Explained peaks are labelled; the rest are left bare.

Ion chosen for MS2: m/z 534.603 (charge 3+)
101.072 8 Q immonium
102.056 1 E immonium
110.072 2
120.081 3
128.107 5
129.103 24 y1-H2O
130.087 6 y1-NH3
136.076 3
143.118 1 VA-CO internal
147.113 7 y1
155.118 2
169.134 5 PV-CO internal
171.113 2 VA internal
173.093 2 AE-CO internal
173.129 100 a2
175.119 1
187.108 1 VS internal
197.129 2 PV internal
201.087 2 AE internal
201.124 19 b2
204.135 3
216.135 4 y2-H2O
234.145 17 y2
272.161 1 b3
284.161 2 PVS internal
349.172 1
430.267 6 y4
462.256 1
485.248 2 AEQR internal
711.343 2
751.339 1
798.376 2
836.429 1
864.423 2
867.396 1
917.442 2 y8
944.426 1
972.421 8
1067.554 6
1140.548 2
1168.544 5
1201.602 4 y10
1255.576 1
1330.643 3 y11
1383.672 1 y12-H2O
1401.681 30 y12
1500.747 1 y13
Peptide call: TVAEQRPESC[Propionamide]PVSK
Estimated confidence: likely
Lower-ranked matches: -
Measured neutral mass: 1600.787 Da

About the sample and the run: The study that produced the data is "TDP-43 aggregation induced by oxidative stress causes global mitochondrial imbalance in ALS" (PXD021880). The sample was taken from Mus musculus. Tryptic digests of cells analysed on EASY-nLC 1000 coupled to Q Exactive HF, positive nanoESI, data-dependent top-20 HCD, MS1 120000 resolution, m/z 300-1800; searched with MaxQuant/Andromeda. Proteins were subjected to digestion with trypsin. Instrument for these spectra: Q Exactive HF. Note that fragments of known charge are reported as if singly charged.